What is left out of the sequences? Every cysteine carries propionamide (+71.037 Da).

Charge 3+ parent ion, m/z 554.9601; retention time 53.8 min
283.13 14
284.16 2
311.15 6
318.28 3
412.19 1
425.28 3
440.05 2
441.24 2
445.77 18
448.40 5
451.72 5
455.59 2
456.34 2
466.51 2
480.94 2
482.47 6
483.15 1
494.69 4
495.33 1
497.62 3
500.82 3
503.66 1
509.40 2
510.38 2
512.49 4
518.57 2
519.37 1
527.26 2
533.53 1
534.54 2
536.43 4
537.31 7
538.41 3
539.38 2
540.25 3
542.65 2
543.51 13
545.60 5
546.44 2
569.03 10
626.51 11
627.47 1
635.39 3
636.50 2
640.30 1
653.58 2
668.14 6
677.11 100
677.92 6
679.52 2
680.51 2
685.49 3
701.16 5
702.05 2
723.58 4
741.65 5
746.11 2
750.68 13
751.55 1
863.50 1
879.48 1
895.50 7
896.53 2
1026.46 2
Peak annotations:
283.13 a2
311.15 b2
425.28 y3
445.77 y11-H2O+++
448.40 y7++
512.49 y8++
527.26 b4
537.31 y4-NH3
569.03 y9++
626.51 y10++
677.11 y11++
685.49 y5
750.68 y12++
895.50 y7
896.53 y7 M+1
Best hit: YFTDLKPIMEHIR (confidence 99%)
Modifications: none
Elemental formula: C77H119N19O20S
Calculated mass: 1661.8599 Da
Precursor mass error: -0.9 ppm
Intensity explained: 60%
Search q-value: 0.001
Measured neutral mass: 1661.858 Da
Order not shown by the fragments: P7-I8, M9-E10, H11-R13

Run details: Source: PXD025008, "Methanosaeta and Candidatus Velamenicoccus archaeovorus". The peptides result from digestion with trypsin. Spectra were recorded on LTQ Orbitrap Velos using CID fragmentation. Fragments were measured at unit resolution, so match them within 0.5 m/z.